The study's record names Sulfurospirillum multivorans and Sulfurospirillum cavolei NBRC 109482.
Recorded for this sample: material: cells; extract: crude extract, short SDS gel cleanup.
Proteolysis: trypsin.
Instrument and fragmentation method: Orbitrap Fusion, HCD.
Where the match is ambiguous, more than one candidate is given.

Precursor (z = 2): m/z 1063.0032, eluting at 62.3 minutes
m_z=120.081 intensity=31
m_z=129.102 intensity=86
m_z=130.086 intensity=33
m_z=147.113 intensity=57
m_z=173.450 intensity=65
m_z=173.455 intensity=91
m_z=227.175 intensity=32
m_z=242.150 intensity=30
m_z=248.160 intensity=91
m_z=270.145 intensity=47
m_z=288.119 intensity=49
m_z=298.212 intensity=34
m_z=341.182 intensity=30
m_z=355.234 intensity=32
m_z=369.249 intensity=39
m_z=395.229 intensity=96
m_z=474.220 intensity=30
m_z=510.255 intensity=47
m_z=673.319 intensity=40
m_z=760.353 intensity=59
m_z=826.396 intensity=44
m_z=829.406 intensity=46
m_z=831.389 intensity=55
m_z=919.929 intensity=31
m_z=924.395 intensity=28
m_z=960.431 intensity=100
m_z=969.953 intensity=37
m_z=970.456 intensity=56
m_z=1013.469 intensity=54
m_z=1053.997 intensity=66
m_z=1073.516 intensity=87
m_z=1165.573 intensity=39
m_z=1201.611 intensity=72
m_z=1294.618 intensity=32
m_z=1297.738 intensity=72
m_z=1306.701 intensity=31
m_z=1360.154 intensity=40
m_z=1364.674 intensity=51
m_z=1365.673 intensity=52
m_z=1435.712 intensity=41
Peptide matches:
1) VSTADTDAYKIEASYDFTK, 0.99
Modifications: none; Precursor mass error: +0.9 ppm; From protein: Outer membrane porin (SMUL_0627, A0AA86ALN7); Position in protein: 341-359; Species: Sulfurospirillum multivorans; Observed mass: 2123.992 Da; Residues whose order the peaks leave open: T3-D5, T6-D7
Fragment annotation: 120.081 Imm-F, 129.102 y_1-H2O, 130.086 y_1-NH3, 147.113 y_1, 248.160 y_2, 270.145 b_3-H2O, 288.119 internal-TAD, 341.182 b_4-H2O, 395.229 y_3, 474.220 b_5, 510.255 y_4, 673.319 y_5, 760.353 y_6, 826.396 y_14²⁺, 831.389 y_7, 924.395 b_9, 960.431 y_8, 969.953 y_17²⁺, 970.456 y_17²⁺ isotope, 1013.469 y_18²⁺, 1053.997 precursor-H2O²⁺, 1073.516 y_9, 1165.573 b_11, 1201.611 y_10, 1294.618 b_12, 1364.674 y_11, 1365.673 y_11 isotope, 1435.712 y_12